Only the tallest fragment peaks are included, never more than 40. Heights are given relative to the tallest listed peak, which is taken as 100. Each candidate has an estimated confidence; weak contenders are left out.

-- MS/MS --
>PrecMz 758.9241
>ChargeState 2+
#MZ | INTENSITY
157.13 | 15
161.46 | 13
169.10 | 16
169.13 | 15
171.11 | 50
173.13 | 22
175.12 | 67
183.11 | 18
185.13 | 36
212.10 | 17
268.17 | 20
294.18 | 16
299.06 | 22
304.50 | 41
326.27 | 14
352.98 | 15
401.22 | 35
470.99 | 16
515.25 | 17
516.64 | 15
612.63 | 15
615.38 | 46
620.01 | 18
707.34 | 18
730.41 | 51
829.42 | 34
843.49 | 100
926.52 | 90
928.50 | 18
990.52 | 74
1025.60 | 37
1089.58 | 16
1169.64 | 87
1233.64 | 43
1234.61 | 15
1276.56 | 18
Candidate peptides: {"GLLGSVM[Oxidation]LDLDVLR": "99%"}
Modified residues: oxidation on M7 | Monoisotopic mass: 1515.8331 Da | Precursor error: +0.4 ppm | Protein: Mitochondrial ribosome-associated GTPase 1 (MTG1, Q9BT17) | Protein positions: 312-325 | Organism: Homo sapiens
Marked peaks:
- b2, 171.11
- y1, 175.12
- y5, 615.38
- y6, 730.41
- y7, 843.49
- y8-CH4SO, 926.52
- y8, 990.52
- y9-CH4SO, 1025.60
- y9, 1089.58
- y11, 1233.64

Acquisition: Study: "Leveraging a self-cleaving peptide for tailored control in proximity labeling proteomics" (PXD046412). Organism of origin: Homo sapiens. Protease used: trypsin. The measurements were made on Q Exactive HF. Multiply charged fragments may be listed at their singly charged m/z, since the data were charge-deconvoluted.